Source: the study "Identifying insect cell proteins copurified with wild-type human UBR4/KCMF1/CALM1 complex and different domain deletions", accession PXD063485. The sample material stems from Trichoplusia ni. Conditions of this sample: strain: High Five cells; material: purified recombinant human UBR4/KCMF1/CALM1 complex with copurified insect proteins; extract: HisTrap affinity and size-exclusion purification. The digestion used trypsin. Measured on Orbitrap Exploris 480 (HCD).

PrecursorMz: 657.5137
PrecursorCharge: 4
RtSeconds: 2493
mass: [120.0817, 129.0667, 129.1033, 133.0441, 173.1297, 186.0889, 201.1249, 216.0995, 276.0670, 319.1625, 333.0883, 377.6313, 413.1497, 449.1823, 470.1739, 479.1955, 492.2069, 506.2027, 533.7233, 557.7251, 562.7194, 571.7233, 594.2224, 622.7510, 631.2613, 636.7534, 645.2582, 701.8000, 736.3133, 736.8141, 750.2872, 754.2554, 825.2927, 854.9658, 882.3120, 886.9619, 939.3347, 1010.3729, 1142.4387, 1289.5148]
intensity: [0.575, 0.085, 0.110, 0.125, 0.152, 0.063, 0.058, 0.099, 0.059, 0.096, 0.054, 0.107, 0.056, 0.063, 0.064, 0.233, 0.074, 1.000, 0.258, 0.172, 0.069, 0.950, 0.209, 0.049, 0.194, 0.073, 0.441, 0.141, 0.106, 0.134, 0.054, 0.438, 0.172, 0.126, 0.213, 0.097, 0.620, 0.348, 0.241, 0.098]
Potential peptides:
  GDHSTHDFNMFLSQAGGAC[+57.0215]DC[+57.0215]GDK [very strong]
PTMs: carbamidomethylation on C19 and carbamidomethylation on C21 | Theoretical neutral mass: 2626.0271 Da | Precursor error: -0.5 ppm | Organism: Trichoplusia ni | Measured neutral mass: 2626.026 Da | Residues the ladder does not order: G1-D7, S13-Q14, G22-K24
Matched peaks: 506.2027 -> b9++, 571.7233 -> b10++, 939.3347 -> y9, 120.0817 -> imm. F, 645.2582 -> b11++, 754.2554 -> y6, 1010.3729 -> y10, 1142.4387 -> b10, 479.1955 -> y4, 882.3120 -> y8, 594.2224 -> y5, 825.2927 -> y7, 173.1297 -> internal LS-CO, 701.8000 -> b12++, 736.8141 -> b13-H2O++ isotope, 133.0441 -> imm. C(cam), 129.1033 -> y1-H2O, 377.6313 -> y6++, 736.3133 -> b13-H2O++, 216.0995 -> internal SQ, 1289.5148 -> b11, 319.1625 -> y3, 129.0667 -> internal AG, 562.7194 -> b10-H2O++, 470.1739 -> y9++, 186.0889 -> internal AGG, 449.1823 -> b8++, 276.0670 -> internal C[+57.0215]D, 201.1249 -> internal LS, 413.1497 -> y7++, 333.0883 -> internal DC[+57.0215]G, 750.2872 -> b7